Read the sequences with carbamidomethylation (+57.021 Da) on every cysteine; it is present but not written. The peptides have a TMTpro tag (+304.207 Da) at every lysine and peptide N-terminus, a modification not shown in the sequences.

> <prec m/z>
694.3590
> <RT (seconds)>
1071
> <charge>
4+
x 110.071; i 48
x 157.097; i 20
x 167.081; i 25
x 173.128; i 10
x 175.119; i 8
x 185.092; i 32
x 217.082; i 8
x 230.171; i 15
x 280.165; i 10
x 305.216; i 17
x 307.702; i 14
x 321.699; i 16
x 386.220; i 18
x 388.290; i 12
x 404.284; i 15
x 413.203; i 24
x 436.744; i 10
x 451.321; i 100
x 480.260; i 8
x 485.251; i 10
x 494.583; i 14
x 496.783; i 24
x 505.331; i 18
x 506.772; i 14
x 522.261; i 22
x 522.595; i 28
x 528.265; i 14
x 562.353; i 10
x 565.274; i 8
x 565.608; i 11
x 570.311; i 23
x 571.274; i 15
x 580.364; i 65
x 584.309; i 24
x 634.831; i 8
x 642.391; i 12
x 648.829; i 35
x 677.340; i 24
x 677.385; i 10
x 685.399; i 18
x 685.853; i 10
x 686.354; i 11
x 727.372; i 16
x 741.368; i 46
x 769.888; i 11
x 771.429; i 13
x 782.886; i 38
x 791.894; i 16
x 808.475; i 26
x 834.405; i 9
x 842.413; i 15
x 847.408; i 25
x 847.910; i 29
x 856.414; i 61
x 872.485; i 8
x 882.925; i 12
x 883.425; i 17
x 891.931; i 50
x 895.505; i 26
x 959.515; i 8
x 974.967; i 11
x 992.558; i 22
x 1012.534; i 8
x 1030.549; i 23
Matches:
1. VTHETSAHEGQTEAPSIDEK [0.99]
Modified residues: only the fixed ones
Elemental formula: C105[13C]14H190N28[15N]4O43
Calculated mass: 2773.4016 Da
Precursor mass error: +1.9 ppm
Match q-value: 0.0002
Species: Homo sapiens
Observed mass: 2773.407 Da
Residues the ladder does not order: I17-D18
Peak annotations:
451.321 → y1
580.364 → y2
808.475 → y4
895.505 → y5
992.558 → y6
496.783 → y6^2
404.284 → b1
505.331 → b2
642.391 → b3
321.699 → b3^2
771.429 → b4
386.220 → b4^2
872.485 → b5
436.744 → b5^2
959.515 → b6
480.260 → b6^2
1030.549 → b7
584.309 → b8^2
648.829 → b9^2
677.340 → b10^2
741.368 → b11^2
494.583 → b11^3
791.894 → b12^2
528.265 → b12^3
856.414 → b13^2
571.274 → b13^3
891.931 → b14^2
562.353 → y2-H2O
677.385 → y3-H2O
1012.534 → b7-H2O
506.772 → b7-H2O^2
782.886 → b12-H2O^2
847.408 → b13-H2O^2
847.910 → b13-NH3^2
882.925 → b14-H2O^2
883.425 → b14-NH3^2
974.967 → b16-H2O^2
157.097 → int(PS-CO)
167.081 → int(PS-H2O)
185.092 → int(PS)
413.203 → int(PSID)
110.071 → immonium H
305.216 → cleaved tag

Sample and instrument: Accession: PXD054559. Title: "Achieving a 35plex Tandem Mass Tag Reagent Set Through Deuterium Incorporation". The material is from Homo sapiens. Recorded for this sample: material: cells. Protein digestion was performed with trypsin. Fragmented using HCD.